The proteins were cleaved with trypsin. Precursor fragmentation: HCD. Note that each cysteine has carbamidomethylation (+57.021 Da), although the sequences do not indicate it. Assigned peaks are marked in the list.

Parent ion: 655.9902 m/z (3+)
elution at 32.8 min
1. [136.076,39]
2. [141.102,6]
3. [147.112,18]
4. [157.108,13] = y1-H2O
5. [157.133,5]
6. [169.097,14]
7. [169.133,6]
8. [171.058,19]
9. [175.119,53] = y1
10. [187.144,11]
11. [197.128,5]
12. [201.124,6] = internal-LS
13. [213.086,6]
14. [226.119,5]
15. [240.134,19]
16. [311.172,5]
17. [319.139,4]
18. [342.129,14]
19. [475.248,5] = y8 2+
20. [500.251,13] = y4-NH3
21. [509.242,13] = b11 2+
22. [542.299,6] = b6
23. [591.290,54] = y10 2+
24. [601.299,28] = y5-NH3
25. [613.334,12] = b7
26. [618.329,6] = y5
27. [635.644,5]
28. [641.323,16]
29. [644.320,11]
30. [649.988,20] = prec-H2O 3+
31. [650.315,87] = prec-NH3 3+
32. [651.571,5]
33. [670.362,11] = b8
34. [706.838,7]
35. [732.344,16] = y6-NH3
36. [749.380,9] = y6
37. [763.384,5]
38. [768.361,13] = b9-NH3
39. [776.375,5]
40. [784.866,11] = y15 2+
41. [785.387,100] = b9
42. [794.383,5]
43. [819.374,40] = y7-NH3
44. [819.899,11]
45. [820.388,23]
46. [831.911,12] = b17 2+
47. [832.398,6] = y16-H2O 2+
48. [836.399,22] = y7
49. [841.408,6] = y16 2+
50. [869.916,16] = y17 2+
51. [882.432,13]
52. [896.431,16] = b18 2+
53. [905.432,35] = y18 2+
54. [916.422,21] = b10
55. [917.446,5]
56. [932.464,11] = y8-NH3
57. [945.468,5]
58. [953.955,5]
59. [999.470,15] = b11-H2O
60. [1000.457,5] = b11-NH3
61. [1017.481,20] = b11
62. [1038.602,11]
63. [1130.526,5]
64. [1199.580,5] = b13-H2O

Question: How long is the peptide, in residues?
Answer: The peptide is 19 residues long.

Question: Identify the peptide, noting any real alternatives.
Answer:
- RAGLGSAGDMTLSMTGRER [99%]

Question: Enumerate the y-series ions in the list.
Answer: y1, y5, y6, y7, y8, y10, y15, y16, y17 and y18.

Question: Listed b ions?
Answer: b6, b7, b8, b9, b10, b11, b17 and b18.

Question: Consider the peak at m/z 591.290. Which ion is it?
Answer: Ion y10 2+ is the peak at m/z 591.290: the last 10 residues (MTLSMTGRER), charge 2+.

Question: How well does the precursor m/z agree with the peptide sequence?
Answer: The m/z should be 655.9913 in theory, so the error is -1.7 ppm.